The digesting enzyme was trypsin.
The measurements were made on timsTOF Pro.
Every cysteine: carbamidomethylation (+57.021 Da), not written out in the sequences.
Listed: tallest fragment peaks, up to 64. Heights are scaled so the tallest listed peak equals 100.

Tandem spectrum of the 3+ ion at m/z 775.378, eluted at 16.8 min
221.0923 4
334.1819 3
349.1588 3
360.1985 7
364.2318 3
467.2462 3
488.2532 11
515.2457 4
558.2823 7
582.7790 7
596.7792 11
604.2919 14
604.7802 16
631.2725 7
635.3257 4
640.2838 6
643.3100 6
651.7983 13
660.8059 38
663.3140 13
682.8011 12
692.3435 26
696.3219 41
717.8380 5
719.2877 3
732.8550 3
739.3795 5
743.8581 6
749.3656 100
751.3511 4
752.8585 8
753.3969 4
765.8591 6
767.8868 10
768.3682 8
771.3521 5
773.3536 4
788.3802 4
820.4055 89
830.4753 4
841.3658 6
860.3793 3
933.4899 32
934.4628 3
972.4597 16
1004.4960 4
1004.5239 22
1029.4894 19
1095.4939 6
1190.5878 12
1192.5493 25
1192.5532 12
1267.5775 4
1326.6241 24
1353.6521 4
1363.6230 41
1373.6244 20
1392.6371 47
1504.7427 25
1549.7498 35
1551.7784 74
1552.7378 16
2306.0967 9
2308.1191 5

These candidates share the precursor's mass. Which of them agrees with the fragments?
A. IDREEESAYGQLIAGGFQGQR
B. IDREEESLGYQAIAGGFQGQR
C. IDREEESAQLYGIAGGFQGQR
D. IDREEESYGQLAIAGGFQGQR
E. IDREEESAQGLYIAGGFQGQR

Option B: IDREEESLGYQAIAGGFQGQR. Series b and y, matched ions: 13 for A, 20 for B, 13 for C, 15 for D and 13 for E.

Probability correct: 99%
Peaks accounted for: 221.0923 -> internal-GY | 360.1985 -> y3 | 467.2462 -> y9^2+ | 488.2532 -> y4 | 515.2457 -> b9^2+ | 558.2823 -> y11-17^2+ | 596.7792 -> b10^2+ | 635.3257 -> y5 | 643.3100 -> b5 | 651.7983 -> b11-18^2+ | 660.8059 -> b11^2+ | 692.3435 -> y6 | 696.3219 -> b12^2+ | 743.8581 -> b13-18^2+ | 749.3656 -> y7 | 752.8585 -> b13^2+ | 767.8868 -> y15-18^2+ | 788.3802 -> b14^2+ | 820.4055 -> y8 | 841.3658 -> b7-18 | 933.4899 -> y9 | 972.4597 -> b8 | 1004.5239 -> y10 | 1029.4894 -> b9 | 1192.5493 -> b10 | 1373.6244 -> b12-18 | 1504.7427 -> b13